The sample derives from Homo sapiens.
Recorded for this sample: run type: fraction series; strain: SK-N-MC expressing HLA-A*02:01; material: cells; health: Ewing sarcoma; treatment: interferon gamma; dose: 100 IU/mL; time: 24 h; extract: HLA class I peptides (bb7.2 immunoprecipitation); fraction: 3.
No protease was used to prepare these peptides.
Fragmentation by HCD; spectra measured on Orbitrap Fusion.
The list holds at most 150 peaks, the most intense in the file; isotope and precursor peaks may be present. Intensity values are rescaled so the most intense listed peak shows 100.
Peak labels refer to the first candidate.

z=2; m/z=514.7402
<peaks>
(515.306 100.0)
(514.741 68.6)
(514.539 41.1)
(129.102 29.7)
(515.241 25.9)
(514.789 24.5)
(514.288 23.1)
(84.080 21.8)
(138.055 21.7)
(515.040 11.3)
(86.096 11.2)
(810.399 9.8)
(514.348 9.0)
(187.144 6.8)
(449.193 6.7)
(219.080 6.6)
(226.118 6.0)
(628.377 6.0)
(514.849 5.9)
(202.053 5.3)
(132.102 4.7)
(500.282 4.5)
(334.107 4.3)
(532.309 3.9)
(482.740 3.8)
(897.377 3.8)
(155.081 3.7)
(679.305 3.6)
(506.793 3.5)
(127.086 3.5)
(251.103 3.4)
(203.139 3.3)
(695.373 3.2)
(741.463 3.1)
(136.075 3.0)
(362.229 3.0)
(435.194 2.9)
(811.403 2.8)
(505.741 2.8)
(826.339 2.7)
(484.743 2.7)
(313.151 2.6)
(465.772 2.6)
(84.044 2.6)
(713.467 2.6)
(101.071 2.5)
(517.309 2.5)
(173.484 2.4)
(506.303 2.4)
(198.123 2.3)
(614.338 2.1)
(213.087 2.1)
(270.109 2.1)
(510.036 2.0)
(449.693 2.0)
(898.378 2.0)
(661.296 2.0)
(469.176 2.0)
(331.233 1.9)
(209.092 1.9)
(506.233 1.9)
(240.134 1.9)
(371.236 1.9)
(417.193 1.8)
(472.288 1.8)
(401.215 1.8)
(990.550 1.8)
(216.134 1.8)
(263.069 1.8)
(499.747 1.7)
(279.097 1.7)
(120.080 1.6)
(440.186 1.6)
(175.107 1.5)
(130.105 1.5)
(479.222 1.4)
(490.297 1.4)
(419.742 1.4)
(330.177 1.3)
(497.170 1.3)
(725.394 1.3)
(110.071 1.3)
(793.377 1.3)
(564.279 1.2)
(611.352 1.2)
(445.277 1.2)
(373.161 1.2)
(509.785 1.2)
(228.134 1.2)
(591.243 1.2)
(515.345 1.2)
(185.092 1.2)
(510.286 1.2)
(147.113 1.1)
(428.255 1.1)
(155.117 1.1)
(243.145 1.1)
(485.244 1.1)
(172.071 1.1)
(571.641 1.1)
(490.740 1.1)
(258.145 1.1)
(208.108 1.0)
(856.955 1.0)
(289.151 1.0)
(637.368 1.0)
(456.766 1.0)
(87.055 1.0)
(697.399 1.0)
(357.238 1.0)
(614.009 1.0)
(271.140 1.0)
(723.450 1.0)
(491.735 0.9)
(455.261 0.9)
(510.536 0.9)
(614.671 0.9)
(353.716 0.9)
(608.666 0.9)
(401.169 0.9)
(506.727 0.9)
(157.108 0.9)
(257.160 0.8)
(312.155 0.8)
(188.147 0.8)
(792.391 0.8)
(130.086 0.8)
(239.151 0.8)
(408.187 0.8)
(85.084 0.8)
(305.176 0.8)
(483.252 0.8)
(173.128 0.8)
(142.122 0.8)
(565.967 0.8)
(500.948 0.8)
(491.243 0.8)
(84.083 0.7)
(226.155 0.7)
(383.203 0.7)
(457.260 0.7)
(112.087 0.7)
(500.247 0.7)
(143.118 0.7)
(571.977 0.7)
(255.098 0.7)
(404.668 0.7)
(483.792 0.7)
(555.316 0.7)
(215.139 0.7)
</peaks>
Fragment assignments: Imm-K-NH3 84.08 | Imm-K-NH3 isotope 85.08 | Imm-L/I 86.10 | Imm-N 87.06 | y1 132.10 | Imm-Y 136.08 | b2-CH4SO 155.08 | y2 203.14 | b2 219.08 | y5-NH3^2+ 258.15 | b3-CH4SO 270.11 | int(SNK) 330.18 | y3 331.23 | b3 334.11 | int(SNKA) 401.22 | b7-H2O^2+ 404.67 | y4-NH3 428.26 | b8-H2O^2+ 440.19 | y4 445.28 | b8^2+ 449.19 | b8^2+ isotope 449.69 | a4 469.18 | y8^2+ 479.22 | p-CH4SO^2+ 482.74 | b4 497.17 | p^2+ 514.74 | y5 532.31 | y6 695.37 | y7-H2O 792.39 | y7-NH3 793.38 | y7 810.40 | y7 isotope 811.40 | b7 826.34 | b8 897.38 | b8 isotope 898.38
Proposed peptide: AM(+15.99)DYSNKAL (0.99)
Mods: oxidation on M2 | Matched intensity: 29% | Source protein: Interferon-induced protein with tetratricopeptide repeats 3 (IFIT3, O14879) | Taxon: Homo sapiens | Order not fixed by the main ion series: none
Likely interfering peptide: RTIEKINGV (2+, m/z 515.31): y2 175.11 | y3 289.15 | b4 500.28 | b5 628.38 | b6 741.46